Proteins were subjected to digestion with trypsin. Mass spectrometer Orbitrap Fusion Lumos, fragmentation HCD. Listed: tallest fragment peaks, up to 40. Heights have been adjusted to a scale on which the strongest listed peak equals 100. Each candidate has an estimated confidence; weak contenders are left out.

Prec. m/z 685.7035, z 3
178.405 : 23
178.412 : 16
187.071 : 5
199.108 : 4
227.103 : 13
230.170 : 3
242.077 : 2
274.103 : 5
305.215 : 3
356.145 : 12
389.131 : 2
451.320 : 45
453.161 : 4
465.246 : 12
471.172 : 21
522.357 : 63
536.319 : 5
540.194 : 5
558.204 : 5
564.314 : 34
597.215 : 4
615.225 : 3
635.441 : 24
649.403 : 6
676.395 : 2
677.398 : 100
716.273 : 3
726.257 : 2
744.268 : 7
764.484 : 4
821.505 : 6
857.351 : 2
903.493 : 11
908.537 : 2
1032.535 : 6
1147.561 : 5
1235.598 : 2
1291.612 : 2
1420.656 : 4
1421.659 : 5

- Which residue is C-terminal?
  Lysine, symbol K.

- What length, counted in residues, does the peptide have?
  13 amino acid residues.

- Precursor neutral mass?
  2054.089 Da, found by subtracting 1.00728 from the m/z and multiplying the difference by 3.

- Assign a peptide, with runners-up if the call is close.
  1. [TMTpro]-C[Carbamidomethyl]VLPEEDSGELAK[TMTpro] | 99%

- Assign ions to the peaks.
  [(187.071, "int. GE"), (199.108, "int. PE-CO"), (227.103, "int. PE"), (274.103, "int. SGE"), (305.215, "whole tag"), (356.145, "int. PEE"), (389.131, "int. EDSG"), (451.320, "y1"), (465.246, "b1"), (471.172, "int. PEED"), (522.357, "y2"), (536.319, "a2"), (558.204, "int. PEEDS"), (564.314, "b2"), (615.225, "int. PEEDSG"), (635.441, "y3"), (649.403, "a3"), (677.398, "b3"), (764.484, "y4"), (821.505, "y5"), (903.493, "b5"), (908.537, "y6"), (1032.535, "b6"), (1147.561, "b7"), (1291.612, "b9"), (1420.656, "b10"), (1421.659, "b10 M+1")]

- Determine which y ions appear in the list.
  y1, y2, y3, y4, y5 and y6.

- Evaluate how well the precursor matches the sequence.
  Error in ppm: +1.7 (calculated m/z 685.7023).